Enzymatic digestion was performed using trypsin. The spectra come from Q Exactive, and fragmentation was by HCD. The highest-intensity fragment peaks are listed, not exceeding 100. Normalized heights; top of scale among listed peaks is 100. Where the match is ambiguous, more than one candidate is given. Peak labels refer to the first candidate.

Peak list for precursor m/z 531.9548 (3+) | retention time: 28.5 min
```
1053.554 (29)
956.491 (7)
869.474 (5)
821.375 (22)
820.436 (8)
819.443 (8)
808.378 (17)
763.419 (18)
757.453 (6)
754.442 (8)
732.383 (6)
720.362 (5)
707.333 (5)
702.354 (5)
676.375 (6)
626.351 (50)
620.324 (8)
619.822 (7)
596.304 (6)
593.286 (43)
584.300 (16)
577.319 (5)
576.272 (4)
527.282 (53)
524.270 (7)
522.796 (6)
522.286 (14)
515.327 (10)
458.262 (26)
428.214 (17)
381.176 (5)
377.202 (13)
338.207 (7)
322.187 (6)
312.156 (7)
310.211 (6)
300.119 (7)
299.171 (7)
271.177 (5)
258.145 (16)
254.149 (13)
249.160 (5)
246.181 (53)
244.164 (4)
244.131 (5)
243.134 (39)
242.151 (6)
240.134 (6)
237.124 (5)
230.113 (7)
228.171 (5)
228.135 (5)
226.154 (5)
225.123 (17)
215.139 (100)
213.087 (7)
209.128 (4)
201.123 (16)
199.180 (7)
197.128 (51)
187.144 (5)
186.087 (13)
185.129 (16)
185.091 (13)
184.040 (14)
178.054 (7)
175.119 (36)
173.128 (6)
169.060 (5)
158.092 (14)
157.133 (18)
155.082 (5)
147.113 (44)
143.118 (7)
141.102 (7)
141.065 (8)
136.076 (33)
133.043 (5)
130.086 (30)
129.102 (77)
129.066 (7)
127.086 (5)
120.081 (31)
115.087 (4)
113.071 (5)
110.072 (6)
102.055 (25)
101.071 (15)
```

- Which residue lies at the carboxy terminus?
  The residue is lysine (K).

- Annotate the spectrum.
  y1 +K (147.113), y2 +V (246.181), y4 +PD (458.262), y6 +PA (626.351), y7 +K (754.442), y8 +D (869.474), y9 +S (956.491), y10 +P (1053.554), y10++ (527.282), y11++ +N (584.300), y12++ +A (619.822), b2 +EL (243.134), y1-H2O (129.102), y1-NH3 (130.086), y2-H2O (228.171), b2-H2O (225.123), b3-H2O (338.207), b5-NH3 (524.270), a1 (102.055), a2 (215.139), int. IAN (299.171), int. PSD (300.119), int. PDV (312.156), int. PAPD (381.176), int. PSDK (428.214), int. PSDKPA (596.304), y12++ iso1 (620.324)

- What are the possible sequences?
  ELIANPSDKPAPDVK (high)

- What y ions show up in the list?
  y1, y2, y4, y6, y7, y8, y9, y10, y11 and y12.